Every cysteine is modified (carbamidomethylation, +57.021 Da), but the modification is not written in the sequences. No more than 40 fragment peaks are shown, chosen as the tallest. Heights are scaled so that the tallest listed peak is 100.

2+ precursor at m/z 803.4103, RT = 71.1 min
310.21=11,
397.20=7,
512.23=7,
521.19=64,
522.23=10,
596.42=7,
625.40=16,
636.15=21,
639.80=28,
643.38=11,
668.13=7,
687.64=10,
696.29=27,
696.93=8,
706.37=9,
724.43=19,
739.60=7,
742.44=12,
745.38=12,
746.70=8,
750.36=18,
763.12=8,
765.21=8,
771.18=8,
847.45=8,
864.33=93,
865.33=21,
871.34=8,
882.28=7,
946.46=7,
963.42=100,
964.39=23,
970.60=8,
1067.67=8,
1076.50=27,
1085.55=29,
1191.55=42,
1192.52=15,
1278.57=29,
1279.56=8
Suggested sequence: LTLSN[+0.9840]LVNNDPNYK
Confidence: 99%
Modifications: deamidation on N5; Chemical formula: C70H112N18O25; Theoretical neutral mass: 1604.8046 Da; Share of listed intensity explained: 85%; Source protein: Uncharacterized protein (mhp493, Q600G2); Position in protein: 1303-1316; Measured neutral mass: 1604.806 Da
Peak annotations:
310.21=11 y2 or b3-18,
397.20=7 b4-18,
512.23=7 b5-18,
521.19=64 y4,
522.23=10 y4 iso1,
596.42=7 y10^2,
625.40=16 b6-18,
636.15=21 y5,
639.80=28 y11^2,
643.38=11 b6,
668.13=7 unknown,
687.64=10 unknown,
696.29=27 y12^2,
696.93=8 unknown,
706.37=9 unknown,
724.43=19 b7-18,
739.60=7 unknown,
742.44=12 b7,
745.38=12 unknown,
746.70=8 y13^2,
750.36=18 y6,
763.12=8 unknown,
765.21=8 unknown,
771.18=8 unknown,
847.45=8 unknown,
864.33=93 y7,
865.33=21 y7 iso1,
871.34=8 unknown,
882.28=7 unknown,
946.46=7 y8-17,
963.42=100 y8,
964.39=23 y8 iso1,
970.60=8 b9,
1067.67=8 unknown,
1076.50=27 y9,
1085.55=29 b10,
1191.55=42 y10,
1192.52=15 y10 iso1,
1278.57=29 y11,
1279.56=8 unknown

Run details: The study covers Mesomycoplasma hyopneumoniae 232 and Mycoplasma feriruminatoris. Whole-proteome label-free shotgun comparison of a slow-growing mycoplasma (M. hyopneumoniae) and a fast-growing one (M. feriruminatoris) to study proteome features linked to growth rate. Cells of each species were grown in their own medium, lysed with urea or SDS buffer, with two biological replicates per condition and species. Sample conditions: strain: 232; material: cells; medium: Hayflick medium without glucose with 0.5% sodium pyruvate; time: 48 h growth. Peptides were produced with trypsin as the protease. The instrument in this experiment was LTQ Orbitrap Velos; ions were fragmented by CID. Low-resolution MS/MS; allow 0.5 m/z on fragment masses.